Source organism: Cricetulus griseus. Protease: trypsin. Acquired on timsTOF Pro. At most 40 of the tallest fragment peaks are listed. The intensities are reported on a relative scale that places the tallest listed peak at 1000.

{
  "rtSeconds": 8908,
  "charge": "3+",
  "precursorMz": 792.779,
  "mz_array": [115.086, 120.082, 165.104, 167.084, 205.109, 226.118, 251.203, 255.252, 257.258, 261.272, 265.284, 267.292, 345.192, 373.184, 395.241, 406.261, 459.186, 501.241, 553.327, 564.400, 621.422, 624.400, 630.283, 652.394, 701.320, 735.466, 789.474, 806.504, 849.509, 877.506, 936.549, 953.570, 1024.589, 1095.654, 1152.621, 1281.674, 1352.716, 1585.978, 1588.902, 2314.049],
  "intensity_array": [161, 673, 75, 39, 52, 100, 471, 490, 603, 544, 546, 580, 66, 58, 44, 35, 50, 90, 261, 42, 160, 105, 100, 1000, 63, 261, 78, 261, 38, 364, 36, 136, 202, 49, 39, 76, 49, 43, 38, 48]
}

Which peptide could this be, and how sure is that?
[TMTpro]-TFVPQFQEAAFANGK[TMTpro]L (confidence 0.99)

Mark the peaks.
652.394 b3, 120.082 immonium F, 877.506 b5, 553.327 b2, 735.466 y4, 806.504 y5, 1024.589 b6, 621.422 y3, 953.570 y6, 624.400 a3, 630.283 internal PQFQE, 226.118 internal PQ, 501.241 internal PQFQ, 789.474 y5-NH3, 1281.674 b8, 701.320 internal PQFQEA, 373.184 internal PQF, 1352.716 b9, 1095.654 y8, 395.241 y5-NH3^2, 564.400 y2, 1152.621 b7, 849.509 a5, 936.549 y6-NH3, 406.261 b1

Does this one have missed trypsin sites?
No cut occurred after K15, so the count is 1.

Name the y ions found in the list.
y2, y3, y4, y5, y6 and y8.

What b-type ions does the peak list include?
b1, b2, b3, b5, b6, b7, b8 and b9.